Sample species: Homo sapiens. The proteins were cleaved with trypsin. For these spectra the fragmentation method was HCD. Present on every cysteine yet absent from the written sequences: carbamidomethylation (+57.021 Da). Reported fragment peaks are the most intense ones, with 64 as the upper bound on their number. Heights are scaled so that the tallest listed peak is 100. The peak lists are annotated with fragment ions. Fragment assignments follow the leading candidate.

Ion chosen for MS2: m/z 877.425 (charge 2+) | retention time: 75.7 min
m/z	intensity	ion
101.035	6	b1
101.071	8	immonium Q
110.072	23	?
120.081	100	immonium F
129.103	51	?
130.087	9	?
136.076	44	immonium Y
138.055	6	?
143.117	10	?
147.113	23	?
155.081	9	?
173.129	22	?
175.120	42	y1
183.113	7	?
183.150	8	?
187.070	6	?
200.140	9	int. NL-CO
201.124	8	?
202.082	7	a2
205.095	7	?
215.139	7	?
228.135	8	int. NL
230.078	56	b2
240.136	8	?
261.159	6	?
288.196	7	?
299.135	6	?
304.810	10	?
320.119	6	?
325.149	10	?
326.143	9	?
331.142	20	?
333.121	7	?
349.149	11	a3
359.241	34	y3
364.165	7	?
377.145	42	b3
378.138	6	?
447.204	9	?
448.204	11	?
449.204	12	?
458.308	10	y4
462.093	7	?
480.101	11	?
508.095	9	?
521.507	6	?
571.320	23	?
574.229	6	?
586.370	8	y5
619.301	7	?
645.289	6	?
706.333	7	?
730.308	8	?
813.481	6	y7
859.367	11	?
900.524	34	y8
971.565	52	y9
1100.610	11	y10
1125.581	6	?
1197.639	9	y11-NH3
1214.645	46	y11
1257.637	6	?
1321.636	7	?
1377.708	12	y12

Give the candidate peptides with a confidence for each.
[Carbamyl]-GEFYNEASNLQVAIR [0.90]

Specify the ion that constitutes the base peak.
m/z 120.081: immonium F, the immonium ion of phenylalanine.

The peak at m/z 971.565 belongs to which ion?
The peak at m/z 971.565 is the ion y9, which here means the last 9 residues (ASNLQVAIR), charge 1+.

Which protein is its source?
NADH dehydrogenase [ubiquinone] flavoprotein 1, mitochondrial (NDUFV1, P49821), residues 160 to 174.

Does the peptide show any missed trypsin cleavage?
Missed cleavages: none.